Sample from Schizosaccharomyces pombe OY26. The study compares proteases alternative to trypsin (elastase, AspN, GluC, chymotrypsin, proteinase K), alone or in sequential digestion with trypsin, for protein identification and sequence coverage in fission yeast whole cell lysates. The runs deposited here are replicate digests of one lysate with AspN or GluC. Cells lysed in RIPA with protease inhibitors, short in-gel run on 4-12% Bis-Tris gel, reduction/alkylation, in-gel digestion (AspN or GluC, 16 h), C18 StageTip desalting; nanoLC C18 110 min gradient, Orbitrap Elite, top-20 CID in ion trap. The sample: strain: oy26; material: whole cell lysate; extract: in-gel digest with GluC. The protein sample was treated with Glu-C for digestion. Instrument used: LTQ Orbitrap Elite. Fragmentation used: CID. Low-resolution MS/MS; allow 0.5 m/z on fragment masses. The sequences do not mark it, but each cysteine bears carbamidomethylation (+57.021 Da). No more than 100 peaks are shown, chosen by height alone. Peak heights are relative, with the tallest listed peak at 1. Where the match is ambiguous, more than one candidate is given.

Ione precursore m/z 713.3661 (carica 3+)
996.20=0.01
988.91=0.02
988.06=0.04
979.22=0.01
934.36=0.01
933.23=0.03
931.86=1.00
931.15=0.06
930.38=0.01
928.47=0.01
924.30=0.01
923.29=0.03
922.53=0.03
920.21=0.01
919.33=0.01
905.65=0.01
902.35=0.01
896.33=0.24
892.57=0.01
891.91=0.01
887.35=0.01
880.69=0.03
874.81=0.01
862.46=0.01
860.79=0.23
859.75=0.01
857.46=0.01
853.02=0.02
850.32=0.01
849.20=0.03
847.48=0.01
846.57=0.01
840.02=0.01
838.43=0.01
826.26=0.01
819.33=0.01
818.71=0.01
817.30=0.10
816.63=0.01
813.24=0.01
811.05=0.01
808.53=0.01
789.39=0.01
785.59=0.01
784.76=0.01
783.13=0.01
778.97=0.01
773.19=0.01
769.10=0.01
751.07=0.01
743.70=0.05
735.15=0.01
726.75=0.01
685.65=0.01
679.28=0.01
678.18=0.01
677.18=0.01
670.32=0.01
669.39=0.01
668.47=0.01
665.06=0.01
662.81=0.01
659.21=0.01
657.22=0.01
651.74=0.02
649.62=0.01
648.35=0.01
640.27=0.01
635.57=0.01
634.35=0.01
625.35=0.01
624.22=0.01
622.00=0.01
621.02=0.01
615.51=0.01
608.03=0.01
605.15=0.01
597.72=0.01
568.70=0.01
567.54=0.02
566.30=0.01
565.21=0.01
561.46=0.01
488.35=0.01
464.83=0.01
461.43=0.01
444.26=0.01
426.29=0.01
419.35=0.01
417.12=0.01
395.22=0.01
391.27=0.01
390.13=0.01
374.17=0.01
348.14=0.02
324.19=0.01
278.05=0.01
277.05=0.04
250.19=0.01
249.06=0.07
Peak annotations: y11(2+) = 651.74, y13(2+) = 743.70, y14(2+) = 817.30, y15(2+) = 860.79, y16(2+) = 896.33, y17(2+) = 931.86, y18(2+) = 988.06, y17-H2O(2+) = 922.53, a2 = 249.06
Possible sequences:
* YLAASFALSNGDRPHLMKF [99%]
Error: -0.7 ppm; From protein: Large ribosomal subunit protein eL6 (rpl6, P79071); Position in protein: 177-195; Protein's organism: Schizosaccharomyces pombe; Order taken from the database: A7-L8, S9-F19